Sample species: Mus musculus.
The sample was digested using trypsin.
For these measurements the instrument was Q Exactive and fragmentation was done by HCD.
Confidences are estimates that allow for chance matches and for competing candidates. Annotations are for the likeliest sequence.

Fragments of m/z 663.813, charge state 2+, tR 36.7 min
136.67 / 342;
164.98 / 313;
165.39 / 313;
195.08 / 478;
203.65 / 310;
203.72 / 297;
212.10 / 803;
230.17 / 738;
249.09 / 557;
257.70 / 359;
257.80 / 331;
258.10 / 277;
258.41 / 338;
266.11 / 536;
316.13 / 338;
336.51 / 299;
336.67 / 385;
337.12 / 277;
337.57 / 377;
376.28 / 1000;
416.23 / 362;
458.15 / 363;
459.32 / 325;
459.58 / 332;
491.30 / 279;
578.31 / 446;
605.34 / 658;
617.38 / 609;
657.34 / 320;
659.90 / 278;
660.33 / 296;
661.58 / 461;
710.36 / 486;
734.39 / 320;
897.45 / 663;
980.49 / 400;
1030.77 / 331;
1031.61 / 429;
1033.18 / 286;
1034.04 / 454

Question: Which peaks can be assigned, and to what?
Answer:
mz,ion
376.28,y(1)
491.30,y(2)
605.34,y(3)
734.39,y(4)
897.45,y(5)
212.10,b(2)
980.49,y(6)-CH4SO
195.08,b(2)-NH3
266.11,b(3)-NH3
316.13,internal PAM[+15.9949]
230.17,intact tag

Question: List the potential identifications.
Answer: NPAM[+15.9949]YENDK[+229.1629]
Match probability: 99%

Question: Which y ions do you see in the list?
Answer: y1, y2, y3, y4 and y5.

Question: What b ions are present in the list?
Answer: b2.

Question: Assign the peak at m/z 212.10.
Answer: It is b(2) at m/z 212.10: the first 2 residues (NP), charge 1+.